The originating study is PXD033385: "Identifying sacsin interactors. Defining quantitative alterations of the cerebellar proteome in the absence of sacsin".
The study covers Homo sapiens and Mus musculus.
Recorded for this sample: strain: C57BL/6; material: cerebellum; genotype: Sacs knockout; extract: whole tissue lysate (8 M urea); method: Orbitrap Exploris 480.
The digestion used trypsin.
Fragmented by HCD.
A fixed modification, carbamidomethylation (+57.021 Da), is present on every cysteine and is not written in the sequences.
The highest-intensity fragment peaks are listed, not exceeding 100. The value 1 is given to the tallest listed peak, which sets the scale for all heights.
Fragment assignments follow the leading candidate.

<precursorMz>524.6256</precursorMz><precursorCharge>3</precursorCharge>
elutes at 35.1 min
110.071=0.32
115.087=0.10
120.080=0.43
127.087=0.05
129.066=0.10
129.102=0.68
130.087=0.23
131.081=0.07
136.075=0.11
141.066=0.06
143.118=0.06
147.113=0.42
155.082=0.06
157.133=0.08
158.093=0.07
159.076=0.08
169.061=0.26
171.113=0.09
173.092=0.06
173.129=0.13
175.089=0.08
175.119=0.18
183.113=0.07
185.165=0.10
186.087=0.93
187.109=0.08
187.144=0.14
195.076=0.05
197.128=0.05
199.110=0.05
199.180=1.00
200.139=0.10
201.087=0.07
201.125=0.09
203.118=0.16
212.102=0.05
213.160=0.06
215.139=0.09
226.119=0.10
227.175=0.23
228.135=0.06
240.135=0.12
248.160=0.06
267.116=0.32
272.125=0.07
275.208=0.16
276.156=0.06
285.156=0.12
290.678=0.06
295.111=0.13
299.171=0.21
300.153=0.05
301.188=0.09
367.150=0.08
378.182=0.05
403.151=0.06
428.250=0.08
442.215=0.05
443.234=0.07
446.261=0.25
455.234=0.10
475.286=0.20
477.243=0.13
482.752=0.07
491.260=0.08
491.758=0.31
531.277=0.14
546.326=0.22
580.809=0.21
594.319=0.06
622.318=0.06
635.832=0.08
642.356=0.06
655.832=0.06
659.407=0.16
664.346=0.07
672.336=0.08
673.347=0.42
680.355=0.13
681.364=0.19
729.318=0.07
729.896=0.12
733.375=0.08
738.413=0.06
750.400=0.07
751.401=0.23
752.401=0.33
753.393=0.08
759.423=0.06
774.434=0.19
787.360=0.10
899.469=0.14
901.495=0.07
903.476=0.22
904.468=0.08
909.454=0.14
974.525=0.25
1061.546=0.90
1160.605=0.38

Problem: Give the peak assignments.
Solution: 147.113: y1, 275.208: y2, 475.286: y4, 546.326: y5, 659.407: y6, 774.434: y7, 903.476: y8, 1061.546: y10, 531.277: y10^2+, 1160.605: y11, 580.809: y11^2+, 673.347: y13^2+, 729.896: y14^2+, 227.175: b2, 129.102: y1-18, 130.087: y1-17, 443.234: y8-18^2+, 635.832: y12-18^2+, 664.346: y13-18^2+, 199.180: a2, 272.125: internal AAE, 285.156: internal GQV, 299.171: internal LGQ, 300.153: internal DLA

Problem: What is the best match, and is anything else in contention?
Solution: LLGQVSAEDLAAEKK (confidence 0.99)

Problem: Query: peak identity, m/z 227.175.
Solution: m/z 227.175 = b2; the first 2 residues (LL), charge 1+.

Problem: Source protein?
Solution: Biliverdin reductase A (Blvra, Q9CY64, Mus musculus), residues 261 to 275.

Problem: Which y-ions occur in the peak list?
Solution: y1, y2, y4, y5, y6, y7, y8, y10, y11, y13 and y14.

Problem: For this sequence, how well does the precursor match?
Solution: Calculated m/z: 524.6262; error: -1.1 ppm.